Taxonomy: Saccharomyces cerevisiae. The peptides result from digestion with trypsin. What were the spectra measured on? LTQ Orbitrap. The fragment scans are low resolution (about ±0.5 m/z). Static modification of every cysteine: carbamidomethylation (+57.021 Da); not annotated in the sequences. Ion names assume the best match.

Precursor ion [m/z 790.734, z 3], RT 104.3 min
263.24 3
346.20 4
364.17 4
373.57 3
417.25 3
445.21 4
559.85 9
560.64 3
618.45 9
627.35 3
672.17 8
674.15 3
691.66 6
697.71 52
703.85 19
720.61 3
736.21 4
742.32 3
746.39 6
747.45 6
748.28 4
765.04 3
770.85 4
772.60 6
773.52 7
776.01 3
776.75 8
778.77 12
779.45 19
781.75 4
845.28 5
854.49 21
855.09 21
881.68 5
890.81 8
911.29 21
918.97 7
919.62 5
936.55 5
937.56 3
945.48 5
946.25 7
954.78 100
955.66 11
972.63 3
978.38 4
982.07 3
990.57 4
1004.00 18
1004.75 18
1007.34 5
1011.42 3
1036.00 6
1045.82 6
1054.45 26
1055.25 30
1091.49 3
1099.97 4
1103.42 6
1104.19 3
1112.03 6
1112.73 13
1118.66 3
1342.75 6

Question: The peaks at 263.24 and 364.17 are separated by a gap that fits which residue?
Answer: Observed 100.93, residue mass 101.05, matched to threonine (T).

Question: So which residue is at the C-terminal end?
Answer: Lysine [K].

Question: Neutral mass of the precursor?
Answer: 2369.180 Da [(m/z − 1.00728) × 3].

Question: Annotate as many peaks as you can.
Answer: y5 at 618.45, y8 +EDK at 990.57, y9 +K at 1118.66, y9++ at 559.85, y11++ +LD at 674.15, y12++ +F at 747.45, y14++ +LT at 854.49, y15++ +I at 911.29, y16++ +S at 954.78, y17++ +V at 1004.00, b2 +FD at 263.24, b3 +T at 364.17, b7 at 776.75, y8-H2O at 972.63, y18-H2O+++ at 697.71, b3-H2O at 346.20, y18+++ or b18+++ at 703.85

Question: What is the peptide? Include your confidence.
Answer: FDTVSILTFLDKEDKPVCDK (prob. 99%)